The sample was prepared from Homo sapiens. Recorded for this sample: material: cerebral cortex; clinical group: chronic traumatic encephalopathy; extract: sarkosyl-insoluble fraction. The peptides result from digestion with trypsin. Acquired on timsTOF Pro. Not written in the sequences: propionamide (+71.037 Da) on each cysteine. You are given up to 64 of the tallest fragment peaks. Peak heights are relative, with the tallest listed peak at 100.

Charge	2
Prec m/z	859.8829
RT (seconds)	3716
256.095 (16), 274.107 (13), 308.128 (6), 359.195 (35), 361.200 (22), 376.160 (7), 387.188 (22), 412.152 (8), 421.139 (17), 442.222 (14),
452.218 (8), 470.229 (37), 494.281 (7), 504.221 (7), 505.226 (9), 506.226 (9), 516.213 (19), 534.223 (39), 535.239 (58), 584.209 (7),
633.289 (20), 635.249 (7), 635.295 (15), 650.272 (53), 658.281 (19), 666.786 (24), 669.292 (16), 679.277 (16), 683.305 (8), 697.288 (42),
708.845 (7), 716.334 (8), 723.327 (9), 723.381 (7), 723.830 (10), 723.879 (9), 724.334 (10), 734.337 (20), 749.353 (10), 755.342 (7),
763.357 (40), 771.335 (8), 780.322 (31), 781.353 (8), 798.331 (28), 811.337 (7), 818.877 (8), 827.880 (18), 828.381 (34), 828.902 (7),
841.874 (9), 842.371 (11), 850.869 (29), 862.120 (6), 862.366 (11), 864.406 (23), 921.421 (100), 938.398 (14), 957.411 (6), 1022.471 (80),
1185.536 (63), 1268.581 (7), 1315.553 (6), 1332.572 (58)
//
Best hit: GTDIM[+15.9949]YTGTLDCWR
Confidence: 99%
Chemical formula: C73H111N19O25S2
Error: +4.2 ppm
Matched intensity: 79%
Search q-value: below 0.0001
Protein: ADP/ATP translocase 2 (SLC25A5, P05141)
Protein positions: 246-259
Neutral mass: 1717.751 Da
Annotation:
m/z 256.095: b_3-H2O
m/z 274.107: b_3
m/z 359.195: a_4
m/z 361.200: y_2
m/z 387.188: b_4
m/z 412.152: int M[+15.9949]YT
m/z 452.218: y_7-H2O^2
m/z 506.226: a_5
m/z 516.213: b_5-H2O
m/z 534.223: b_5
m/z 535.239: y_3
m/z 633.289: b_6-CH4SO
m/z 650.272: y_4
m/z 658.281: y_10-NH3^2
m/z 666.786: y_10^2
m/z 669.292: a_6
m/z 679.277: b_6-H2O
m/z 697.288: b_6
m/z 723.327: y_11^2
m/z 723.830: y_11^2 M+1
m/z 724.334: y_11^2 M+2
m/z 734.337: b_7-CH4SO
m/z 763.357: y_5
m/z 780.322: b_7-H2O
m/z 798.331: b_7
m/z 827.880: p-CH4SO^2
m/z 828.381: p-CH4SO^2 M+1
m/z 850.869: p-H2O^2
m/z 864.406: y_6
m/z 921.421: y_7
m/z 938.398: b_9-H2O
m/z 1022.471: y_8
m/z 1185.536: y_9
m/z 1268.581: y_10-CH4SO
m/z 1315.553: y_10-NH3
m/z 1332.572: y_10